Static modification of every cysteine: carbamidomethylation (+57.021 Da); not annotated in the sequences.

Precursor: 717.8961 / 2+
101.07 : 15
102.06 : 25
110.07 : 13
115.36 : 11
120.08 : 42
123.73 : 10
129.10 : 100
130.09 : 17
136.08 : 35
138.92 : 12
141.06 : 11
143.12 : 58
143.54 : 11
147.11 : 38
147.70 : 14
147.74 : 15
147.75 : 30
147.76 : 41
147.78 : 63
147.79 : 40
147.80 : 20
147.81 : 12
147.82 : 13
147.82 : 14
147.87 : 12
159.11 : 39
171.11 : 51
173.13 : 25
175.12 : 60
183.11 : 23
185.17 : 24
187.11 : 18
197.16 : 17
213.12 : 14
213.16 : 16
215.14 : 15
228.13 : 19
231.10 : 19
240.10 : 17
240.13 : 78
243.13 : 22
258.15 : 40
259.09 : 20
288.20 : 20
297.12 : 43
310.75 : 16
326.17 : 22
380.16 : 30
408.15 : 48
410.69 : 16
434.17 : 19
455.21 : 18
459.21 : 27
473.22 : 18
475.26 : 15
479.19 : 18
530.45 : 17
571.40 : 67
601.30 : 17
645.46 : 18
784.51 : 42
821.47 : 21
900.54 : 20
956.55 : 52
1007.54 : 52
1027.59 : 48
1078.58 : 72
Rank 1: not identified

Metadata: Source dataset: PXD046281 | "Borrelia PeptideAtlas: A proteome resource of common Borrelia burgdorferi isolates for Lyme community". This sample is of Borreliella burgdorferi origin. Sample conditions: run type: fraction series; strain: B31-5A4; extract: total proteome, high pH reversed-phase fractionation; fraction: fraction 3.